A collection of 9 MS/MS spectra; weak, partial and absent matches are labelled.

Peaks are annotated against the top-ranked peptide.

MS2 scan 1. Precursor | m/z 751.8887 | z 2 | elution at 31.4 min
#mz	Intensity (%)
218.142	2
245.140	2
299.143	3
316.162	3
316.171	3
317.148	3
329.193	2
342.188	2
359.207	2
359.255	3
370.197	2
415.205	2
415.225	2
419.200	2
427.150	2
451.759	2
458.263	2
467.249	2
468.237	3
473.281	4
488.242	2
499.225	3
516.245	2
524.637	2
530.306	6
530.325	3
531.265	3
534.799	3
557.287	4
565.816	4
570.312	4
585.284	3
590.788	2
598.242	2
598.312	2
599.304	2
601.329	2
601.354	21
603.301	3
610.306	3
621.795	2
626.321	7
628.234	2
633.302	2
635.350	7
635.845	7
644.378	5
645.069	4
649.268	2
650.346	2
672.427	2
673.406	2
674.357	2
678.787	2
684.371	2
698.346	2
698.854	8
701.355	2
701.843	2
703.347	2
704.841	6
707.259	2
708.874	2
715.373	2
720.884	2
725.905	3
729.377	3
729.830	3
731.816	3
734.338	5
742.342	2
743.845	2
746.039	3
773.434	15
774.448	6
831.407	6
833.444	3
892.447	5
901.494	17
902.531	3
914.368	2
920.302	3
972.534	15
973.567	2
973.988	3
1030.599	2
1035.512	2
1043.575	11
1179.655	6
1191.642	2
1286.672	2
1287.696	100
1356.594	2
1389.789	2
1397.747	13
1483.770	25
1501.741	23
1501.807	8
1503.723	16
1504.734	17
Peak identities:
mz,ion
473.281,y4
530.306,y5
601.354,y6
773.434,y8
901.494,y9
972.534,y10
1043.575,y11
1287.696,y13
531.265,b5
831.407,b8
635.350,y13-H2O(2+)
635.845,y13-NH3(2+)
316.171,internal-PFA
Peptide: (+57.02)-GTPFAAQTAAGNAIR - leaning
Neutral mass: 1501.763 Da

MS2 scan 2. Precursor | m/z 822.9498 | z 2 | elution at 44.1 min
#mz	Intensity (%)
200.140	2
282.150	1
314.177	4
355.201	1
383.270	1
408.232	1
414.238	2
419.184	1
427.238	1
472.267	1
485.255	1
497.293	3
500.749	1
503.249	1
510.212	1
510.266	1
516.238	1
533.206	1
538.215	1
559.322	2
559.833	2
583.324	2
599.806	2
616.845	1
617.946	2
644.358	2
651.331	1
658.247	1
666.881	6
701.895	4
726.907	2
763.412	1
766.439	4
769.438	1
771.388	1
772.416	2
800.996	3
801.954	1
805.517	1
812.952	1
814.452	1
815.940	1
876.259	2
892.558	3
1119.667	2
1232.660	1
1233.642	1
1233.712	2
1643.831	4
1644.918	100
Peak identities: no assignments
Peptide: no reliable match
Neutral mass: 1643.885 Da

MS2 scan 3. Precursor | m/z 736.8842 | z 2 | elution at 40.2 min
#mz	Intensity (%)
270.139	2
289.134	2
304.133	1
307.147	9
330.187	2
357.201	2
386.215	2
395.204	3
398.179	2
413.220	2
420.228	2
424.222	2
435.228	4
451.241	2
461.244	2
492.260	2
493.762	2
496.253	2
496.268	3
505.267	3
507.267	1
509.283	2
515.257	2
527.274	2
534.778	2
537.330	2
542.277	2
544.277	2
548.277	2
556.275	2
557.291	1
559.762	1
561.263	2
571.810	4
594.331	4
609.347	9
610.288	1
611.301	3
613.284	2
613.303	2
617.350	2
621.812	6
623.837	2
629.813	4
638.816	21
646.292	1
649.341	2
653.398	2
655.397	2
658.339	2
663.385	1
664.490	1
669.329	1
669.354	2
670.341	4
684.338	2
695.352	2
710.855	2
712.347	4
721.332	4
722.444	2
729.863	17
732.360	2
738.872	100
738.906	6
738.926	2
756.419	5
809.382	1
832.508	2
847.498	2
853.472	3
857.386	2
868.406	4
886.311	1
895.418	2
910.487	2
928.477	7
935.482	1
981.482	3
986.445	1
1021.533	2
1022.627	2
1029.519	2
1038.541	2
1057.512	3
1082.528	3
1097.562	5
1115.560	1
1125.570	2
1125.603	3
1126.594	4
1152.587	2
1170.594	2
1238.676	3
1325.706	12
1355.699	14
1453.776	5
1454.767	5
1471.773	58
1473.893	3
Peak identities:
mz,ion
594.331,y5
853.472,y7
910.487,y8
1038.541,y9
1125.570,y10
1238.676,y11
1325.706,y12
435.228,b4
557.291,b10(2+)
621.812,b11(2+)
1355.699,b12
1021.533,y9-NH3
330.187,b3-H2O
548.277,b10-H2O(2+)
613.284,b11-NH3(2+)
669.354,b12-H2O(2+)
Peptide: FSLSQGMKPHELV - fairly confident
Mass error: +3.1 ppm
Neutral mass: 1471.754 Da
Cleavage: one end was not made by the enzyme

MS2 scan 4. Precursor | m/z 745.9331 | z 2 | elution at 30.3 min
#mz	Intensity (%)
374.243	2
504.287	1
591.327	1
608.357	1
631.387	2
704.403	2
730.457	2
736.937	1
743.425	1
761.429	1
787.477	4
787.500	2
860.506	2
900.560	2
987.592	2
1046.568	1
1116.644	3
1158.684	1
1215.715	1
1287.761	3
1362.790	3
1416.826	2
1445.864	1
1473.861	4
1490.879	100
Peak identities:
mz,ion
631.387,y5
730.457,y6
787.477,y7
900.560,y8
987.592,y9
1116.644,y10
1215.715,y11
608.357,y11(2+)
1362.790,y12
504.287,b4
591.327,b5
704.403,b6
761.429,b7
860.506,b8
1046.568,b9
1287.761,b11
743.425,b7-H2O
736.937,precursor-H2O(2+)
1490.879,precursor
Peptide: KFVESLGVE(+57.02)KIGK - tentative; else KFVESLGVEK(+57.02)IGK - doubtful; else KFVESLGVEKIGK(+57.02) - doubtful
Localization is not certain.
Neutral mass: 1489.852 Da

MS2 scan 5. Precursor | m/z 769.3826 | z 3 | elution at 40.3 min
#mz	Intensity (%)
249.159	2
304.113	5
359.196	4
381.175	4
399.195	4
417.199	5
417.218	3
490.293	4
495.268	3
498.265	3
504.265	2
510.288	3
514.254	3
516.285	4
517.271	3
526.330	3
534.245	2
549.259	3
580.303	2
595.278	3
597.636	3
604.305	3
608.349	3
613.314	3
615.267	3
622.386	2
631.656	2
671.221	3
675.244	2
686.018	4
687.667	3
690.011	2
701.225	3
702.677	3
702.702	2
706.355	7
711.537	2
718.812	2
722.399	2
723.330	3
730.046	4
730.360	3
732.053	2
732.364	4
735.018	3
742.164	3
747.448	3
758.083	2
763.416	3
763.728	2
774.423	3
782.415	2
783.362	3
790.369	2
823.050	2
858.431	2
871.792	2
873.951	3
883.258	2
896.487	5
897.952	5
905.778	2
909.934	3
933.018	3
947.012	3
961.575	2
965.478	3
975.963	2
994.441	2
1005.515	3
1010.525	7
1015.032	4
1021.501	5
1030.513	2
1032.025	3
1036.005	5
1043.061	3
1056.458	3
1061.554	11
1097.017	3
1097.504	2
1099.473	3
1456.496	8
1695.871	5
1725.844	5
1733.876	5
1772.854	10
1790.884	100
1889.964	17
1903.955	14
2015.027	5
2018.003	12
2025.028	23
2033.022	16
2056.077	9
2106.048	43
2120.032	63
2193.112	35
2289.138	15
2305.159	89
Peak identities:
mz,ion
490.293,y4
961.575,y8
1733.876,y13
1790.884,y14
1889.964,y15
2106.048,y17
1097.017,y18(2+)
417.199,b4
534.245,b9(2+)
965.478,b16(2+)
359.196,y3-H2O
858.431,y13-H2O(2+)
1772.854,y14-H2O
399.195,b4-H2O
498.265,b5-H2O
1021.501,b17-NH3(2+)
763.728,precursor-NH3(3+)
Peptide: LSSEVGWNH(+57.02)YDTIKELETK - tentative; else LSSEVGWNHYD(+57.02)TIKELETK - doubtful
Localization is not certain.
Neutral mass: 2305.126 Da

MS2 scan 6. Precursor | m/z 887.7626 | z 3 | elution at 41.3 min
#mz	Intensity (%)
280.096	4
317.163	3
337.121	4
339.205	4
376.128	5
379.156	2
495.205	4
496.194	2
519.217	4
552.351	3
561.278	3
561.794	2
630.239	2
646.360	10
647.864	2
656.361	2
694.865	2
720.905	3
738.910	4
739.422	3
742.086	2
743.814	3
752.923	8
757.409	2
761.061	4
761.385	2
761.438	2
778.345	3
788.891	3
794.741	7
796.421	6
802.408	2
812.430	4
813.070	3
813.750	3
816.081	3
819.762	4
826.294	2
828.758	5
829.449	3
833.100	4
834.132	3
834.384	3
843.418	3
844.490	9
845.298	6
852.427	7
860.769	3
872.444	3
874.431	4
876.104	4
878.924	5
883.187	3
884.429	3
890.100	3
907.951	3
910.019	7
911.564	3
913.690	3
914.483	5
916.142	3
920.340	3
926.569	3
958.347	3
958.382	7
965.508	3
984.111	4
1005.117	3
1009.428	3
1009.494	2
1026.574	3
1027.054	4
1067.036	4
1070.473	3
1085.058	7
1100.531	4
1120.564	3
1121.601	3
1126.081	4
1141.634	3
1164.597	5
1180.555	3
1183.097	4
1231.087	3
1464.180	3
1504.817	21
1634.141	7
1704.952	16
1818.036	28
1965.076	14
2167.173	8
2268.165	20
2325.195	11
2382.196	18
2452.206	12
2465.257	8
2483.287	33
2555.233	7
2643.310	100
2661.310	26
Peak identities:
mz,ion
280.096,y2
337.121,y3
1070.473,y10
1231.087,y23(2+)
914.483,b9
646.360,b12(2+)
1504.817,b14
752.923,b14(2+)
796.421,b15(2+)
1704.952,b16
1818.036,b17
1965.076,b18
2268.165,b21
2325.195,b22
2382.196,b23
2483.287,b24
376.128,y4-H2O
826.294,y8-H2O
1100.531,y21-H2O(2+)
1164.597,y22-H2O(2+)
694.865,b13-NH3(2+)
1126.081,b21-NH3(2+)
1183.097,b23-NH3(2+)
2465.257,b24-H2O
2661.310,precursor
Peptide: TVDKSTGKPTLYNVSLIM(+15.99)SDTGGTC(+57.02) - leaning
Neutral mass: 2660.266 Da

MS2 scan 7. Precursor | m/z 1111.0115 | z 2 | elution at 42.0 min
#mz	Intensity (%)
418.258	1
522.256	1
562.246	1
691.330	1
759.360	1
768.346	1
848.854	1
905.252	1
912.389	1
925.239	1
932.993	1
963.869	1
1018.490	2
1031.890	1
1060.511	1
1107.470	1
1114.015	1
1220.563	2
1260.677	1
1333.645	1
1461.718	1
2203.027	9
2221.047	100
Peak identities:
mz,ion
691.330,y5
1107.470,y8
1220.563,y9
1333.645,y10
1461.718,y11
2221.047,precursor
Peptide: EGPQQGYQLLQQC(+57.02)C(+57.02)NELR - fairly confident
Mass error: +1.5 ppm
Species: Arabidopsis thaliana
Neutral mass: 2220.008 Da
Cleavage: one end was not made by the enzyme

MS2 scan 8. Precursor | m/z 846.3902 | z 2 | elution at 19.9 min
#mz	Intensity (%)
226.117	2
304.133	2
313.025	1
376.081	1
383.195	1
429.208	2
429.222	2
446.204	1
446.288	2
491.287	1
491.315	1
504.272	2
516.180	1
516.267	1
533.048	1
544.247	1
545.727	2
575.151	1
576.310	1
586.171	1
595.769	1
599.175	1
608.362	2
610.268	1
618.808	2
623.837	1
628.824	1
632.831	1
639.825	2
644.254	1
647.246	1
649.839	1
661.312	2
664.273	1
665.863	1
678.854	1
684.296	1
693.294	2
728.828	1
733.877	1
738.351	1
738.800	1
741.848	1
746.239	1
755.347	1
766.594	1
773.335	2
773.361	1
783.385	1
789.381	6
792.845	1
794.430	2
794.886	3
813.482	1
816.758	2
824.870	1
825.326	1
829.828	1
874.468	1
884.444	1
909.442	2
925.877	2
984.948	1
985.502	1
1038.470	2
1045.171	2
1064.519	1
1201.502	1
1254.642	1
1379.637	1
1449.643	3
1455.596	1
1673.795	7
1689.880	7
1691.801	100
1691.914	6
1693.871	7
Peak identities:
mz,ion
491.287,y5
783.385,y7
884.444,y8
985.502,y9
1449.643,y13
789.381,y14(2+)
429.208,b4
1201.502,b10
773.335,b14(2+)
383.195,y7-H2O(2+)
226.117,b2-NH3
446.204,b8-H2O(2+)
Peptide: NKAN(+0.98)DYTTEYSASVK - leaning
Neutral mass: 1690.766 Da

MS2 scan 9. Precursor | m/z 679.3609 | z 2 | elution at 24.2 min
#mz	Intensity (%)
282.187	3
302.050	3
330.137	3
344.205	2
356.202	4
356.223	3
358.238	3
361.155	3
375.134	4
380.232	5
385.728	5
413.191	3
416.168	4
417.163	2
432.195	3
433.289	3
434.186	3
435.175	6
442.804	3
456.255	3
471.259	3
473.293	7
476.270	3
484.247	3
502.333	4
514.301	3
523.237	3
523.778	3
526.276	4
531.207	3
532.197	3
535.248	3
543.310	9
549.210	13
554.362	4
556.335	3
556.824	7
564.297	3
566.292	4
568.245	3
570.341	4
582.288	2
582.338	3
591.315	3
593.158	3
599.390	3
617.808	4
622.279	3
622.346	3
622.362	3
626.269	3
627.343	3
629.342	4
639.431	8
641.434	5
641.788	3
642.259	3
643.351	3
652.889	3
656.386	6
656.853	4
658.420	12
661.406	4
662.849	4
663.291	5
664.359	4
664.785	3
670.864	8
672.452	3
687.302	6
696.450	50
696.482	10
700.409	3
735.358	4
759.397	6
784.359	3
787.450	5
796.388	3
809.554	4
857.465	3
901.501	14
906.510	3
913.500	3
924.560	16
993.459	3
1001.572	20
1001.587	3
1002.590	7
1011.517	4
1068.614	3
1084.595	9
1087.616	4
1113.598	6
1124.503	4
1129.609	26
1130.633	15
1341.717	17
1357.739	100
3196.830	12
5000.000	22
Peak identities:
mz,ion
502.333,y4
599.390,y5
696.450,y6
924.560,y8
1084.595,y9
549.210,b5
627.343,y11-NH3(2+)
416.168,b4-H2O
670.864,precursor-NH3(2+)
Peptide: SSVC(+57.02)DIPPK(+57.02)GLK - doubtful
Neutral mass: 1356.707 Da

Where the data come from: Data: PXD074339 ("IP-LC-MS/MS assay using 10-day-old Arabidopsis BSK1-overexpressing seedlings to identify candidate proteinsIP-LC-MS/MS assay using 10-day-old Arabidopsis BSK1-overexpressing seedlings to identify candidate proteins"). Sampled organism(s): Arabidopsis thaliana. Seedling proteins extracted in sucrose/Tris buffer, anti-GFP magnetic bead immunoprecipitation, DTT reduction, iodoacetamide alkylation, trypsin digestion; Easy-nLC 1200 coupled to timsTOF Pro LC-MS/MS. Recorded for this sample: material: seedlings; time: 10 days; extract: anti-GFP immunoprecipitation. Protein digestion was performed with trypsin. For these measurements the instrument was timsTOF Pro and fragmentation was done by CID.